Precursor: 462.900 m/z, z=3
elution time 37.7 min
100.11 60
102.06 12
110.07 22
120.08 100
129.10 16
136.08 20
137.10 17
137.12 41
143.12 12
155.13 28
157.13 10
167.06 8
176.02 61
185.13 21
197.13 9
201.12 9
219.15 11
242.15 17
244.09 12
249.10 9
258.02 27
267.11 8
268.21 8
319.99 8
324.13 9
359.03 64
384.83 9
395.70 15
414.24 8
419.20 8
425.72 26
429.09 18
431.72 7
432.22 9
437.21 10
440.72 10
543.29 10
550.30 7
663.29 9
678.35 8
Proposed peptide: EHGLIFM[Oxidation]ETSAK[Label:13C(6)15N(2)]
Posterior probability: 0.99
Mods: oxidation on M7 and a heavy SILAC label on K12; Matched intensity: 35%; Observed mass: 1385.678 Da
Fragment assignments:
m/z 102.06: a_1
m/z 110.07: Imm-H
m/z 120.08: Imm-F
m/z 137.12: y_1-H2O
m/z 155.13: y_1
m/z 249.10: b_2-H2O
m/z 267.11: b_2
m/z 324.13: b_3
m/z 414.24: y_4
m/z 419.20: y_7++
m/z 437.21: b_4
m/z 543.29: y_5
m/z 550.30: b_5

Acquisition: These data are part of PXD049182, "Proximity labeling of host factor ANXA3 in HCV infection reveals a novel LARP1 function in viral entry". Proteins were subjected to digestion with trypsin. Acquisition details: instrument Q Exactive, fragmentation HCD.